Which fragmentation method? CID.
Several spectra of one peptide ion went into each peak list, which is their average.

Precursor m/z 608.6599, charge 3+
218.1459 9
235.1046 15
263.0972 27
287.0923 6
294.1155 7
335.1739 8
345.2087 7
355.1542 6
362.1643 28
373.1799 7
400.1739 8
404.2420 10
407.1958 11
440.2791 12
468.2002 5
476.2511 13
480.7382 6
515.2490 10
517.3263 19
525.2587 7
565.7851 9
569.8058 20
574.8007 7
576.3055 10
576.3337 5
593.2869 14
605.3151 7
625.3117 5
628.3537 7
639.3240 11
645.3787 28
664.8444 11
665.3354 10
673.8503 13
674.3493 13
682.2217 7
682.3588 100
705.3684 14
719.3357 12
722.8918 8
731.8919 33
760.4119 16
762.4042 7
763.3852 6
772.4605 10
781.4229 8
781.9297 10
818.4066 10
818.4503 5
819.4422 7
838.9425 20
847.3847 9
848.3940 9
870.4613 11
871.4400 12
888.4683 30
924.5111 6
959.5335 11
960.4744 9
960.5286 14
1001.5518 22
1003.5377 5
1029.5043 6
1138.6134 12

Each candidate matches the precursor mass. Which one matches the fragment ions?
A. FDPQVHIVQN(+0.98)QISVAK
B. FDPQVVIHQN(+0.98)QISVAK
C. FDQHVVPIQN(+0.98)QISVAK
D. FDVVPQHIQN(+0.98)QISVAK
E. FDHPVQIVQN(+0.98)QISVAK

Answer: D
Matched b and y fragment ions: 9 for A, 11 for B, 10 for C, 15 for D and 10 for E.

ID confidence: very high, 98%
Peak labels:
* 218.1459 = y2
* 404.2420 = y4
* 517.3263 = y5
* 645.3787 = y6
* 760.4119 = y7
* 888.4683 = y8
* 1001.5518 = y9
* 1138.6134 = y10
* 569.8058 = y10^2
* 682.3588 = y12^2
* 731.8919 = y13^2
* 781.4229 = y14^2
* 838.9425 = y15^2
* 263.0972 = b2
* 362.1643 = b3
* 628.3537 = y6-17
* 870.4613 = y8-18
* 871.4400 = y8-17
* 625.3117 = y11-17^2
* 673.8503 = y12-17^2
* 722.8918 = y13-18^2
* 235.1046 = a2
* 476.2511 = internal PQHI
* 719.3357 = internal PQHIQN(+0.98)
* 674.3493 = y12-17^2 M+1
* 781.9297 = y14^2 M+1